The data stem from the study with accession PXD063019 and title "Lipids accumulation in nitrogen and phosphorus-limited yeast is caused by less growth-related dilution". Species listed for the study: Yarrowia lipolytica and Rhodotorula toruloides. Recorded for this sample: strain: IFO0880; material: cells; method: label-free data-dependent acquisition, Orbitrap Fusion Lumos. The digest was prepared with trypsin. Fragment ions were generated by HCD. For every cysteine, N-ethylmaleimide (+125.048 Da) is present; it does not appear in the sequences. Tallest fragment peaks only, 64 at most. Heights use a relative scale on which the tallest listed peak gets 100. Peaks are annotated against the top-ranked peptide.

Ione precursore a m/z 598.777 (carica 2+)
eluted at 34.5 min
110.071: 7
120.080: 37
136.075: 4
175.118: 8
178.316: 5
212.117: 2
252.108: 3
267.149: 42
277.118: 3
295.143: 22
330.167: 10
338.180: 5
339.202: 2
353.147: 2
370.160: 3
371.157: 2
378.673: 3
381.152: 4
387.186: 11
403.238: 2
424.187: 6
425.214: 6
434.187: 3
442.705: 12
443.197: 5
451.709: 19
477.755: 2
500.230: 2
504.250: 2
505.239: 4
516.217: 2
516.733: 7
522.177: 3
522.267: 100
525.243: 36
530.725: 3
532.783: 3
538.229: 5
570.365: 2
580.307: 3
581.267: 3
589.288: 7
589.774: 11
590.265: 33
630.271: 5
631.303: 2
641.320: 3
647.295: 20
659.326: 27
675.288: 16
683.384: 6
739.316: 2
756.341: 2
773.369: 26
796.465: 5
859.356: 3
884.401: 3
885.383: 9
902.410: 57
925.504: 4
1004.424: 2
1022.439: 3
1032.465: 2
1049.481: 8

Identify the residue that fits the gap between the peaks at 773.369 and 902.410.
They sit 129.041 apart, and that matches glutamate (E) (residue mass 129.043).

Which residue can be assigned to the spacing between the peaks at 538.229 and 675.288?
Spacing 137.059 -> histidine (H), residue mass 137.059.

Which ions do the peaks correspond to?
y4: 522.27
y7: 902.41
a2: 267.15
F immonium: 120.08
y8^2: 525.24
precursor-17^2: 590.27
y5: 659.33
y6: 773.37
b2: 295.14
a5: 647.30
y7^2: 451.71
b5: 675.29
y7-18^2: 442.71
precursor-18^2: 589.77
y6^2: 387.19
y5^2: 330.17
y7-17: 885.38
y8: 1049.48
y1: 175.12
y8-17^2: 516.73
H immonium: 110.07
y3: 425.21
b3: 424.19
y7-17^2: 443.20
b4: 538.23
y2: 338.18
Y immonium: 136.08
y4-17: 505.24
ENH internal: 381.15
y7-18: 884.40
NH internal: 252.11
y5-18: 641.32
y6-17^2: 378.67
b8: 1022.44
FE internal: 277.12
y6-17: 756.34
b8-18: 1004.42

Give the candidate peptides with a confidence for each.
{"FFENHPSYR": "99%"}